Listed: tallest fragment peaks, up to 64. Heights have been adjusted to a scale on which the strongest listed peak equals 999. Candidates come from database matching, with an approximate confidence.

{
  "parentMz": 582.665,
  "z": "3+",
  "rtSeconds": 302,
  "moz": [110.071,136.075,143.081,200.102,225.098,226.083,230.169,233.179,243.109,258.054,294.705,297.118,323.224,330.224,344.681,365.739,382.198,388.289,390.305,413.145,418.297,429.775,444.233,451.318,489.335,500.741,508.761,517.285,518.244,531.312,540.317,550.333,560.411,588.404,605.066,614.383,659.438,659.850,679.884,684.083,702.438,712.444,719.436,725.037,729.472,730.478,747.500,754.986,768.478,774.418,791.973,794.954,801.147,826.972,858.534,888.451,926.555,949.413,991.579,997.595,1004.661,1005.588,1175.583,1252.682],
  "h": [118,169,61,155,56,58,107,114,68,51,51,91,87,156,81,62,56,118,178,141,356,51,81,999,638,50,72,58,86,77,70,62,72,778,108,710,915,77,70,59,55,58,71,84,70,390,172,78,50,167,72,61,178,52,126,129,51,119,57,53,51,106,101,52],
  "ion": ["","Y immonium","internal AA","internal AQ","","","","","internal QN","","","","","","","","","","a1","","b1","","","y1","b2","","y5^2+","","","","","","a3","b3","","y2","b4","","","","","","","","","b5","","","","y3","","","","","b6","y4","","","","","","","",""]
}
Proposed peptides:
1) [+304.2071]-IAVAAQNC[+57.0215]YK[+304.2071] | 99%
Modified residues: a TMTpro tag on the N-terminus, carbamidomethylation on C8 and a TMTpro tag on K10; Molecular formula: C65[13C]14H130N16[15N]4O21S; Cleavages seen: 9 of 9; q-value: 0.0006; Protein match: Triosephosphate isomerase (TPI1, P60174); Location: 60-69; Stretches of unproven order: none

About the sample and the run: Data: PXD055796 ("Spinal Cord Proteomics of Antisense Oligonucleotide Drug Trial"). Species: Homo sapiens. Recorded for this sample: run type: fraction series; material: spinal cord tissue; extract: high-pH reversed-phase peptide fraction; fraction: 25. Protein cleavage by trypsin. The mass spectrometer used was Orbitrap Astral, with HCD as the fragmentation method.